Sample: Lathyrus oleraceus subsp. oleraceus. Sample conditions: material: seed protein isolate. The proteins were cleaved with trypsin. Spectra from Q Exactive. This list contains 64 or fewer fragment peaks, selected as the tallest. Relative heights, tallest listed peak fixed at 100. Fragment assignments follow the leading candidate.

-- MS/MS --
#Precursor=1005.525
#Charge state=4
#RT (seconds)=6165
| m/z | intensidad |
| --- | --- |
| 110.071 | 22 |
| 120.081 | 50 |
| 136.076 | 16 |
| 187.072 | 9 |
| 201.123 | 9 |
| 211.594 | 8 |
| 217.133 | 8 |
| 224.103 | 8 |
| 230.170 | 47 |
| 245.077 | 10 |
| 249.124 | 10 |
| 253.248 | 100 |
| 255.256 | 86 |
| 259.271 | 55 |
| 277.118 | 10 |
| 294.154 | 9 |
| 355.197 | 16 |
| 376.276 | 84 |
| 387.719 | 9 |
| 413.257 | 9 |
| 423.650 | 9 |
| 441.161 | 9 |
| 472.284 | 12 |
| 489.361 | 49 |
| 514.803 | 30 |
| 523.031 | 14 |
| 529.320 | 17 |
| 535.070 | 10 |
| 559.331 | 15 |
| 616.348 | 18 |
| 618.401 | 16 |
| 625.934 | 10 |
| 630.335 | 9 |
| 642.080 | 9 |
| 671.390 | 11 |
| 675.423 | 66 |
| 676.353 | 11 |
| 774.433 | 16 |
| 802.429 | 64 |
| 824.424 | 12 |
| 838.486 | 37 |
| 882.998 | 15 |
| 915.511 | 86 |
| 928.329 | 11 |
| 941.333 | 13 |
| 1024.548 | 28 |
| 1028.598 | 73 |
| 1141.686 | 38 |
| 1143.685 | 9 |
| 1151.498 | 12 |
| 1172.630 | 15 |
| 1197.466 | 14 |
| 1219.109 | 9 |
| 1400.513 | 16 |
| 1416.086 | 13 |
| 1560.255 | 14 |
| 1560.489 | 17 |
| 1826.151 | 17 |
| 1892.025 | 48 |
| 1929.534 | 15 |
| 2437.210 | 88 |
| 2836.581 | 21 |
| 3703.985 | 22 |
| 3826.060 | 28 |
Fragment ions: 376.276 y(1) | 489.361 y(2) | 618.401 y(3) | 675.423 y(4) | 838.486 y(5) | 1024.548 y(7) | 559.331 b(3) | 616.348 b(4) | 802.429 b(5) | 915.511 b(6) | 1028.598 b(7) | 1141.686 b(8) | 2437.210 b(20) | 1219.109 b(20)(2+) | 774.433 a(5) | 187.072 int(EG) | 201.123 int(VT) | 294.154 int(GVH) | 413.257 int(WII) | 110.071 immonium H | 120.081 immonium F | 136.076 immonium Y | 230.170 whole tag
ID: [+229.1629]-SIEGWIILVTGVHEEAQDDDLLNAFGEYGEIK[+229.1629]
ID confidence: very likely, 90%
Mods: a TMT 6/10/11-plex tag on the N-terminus and a TMT 6/10/11-plex tag on K32 | Molecular formula: C176[13C]8H282N40[15N]2O58 | Measured neutral mass: 4018.071 Da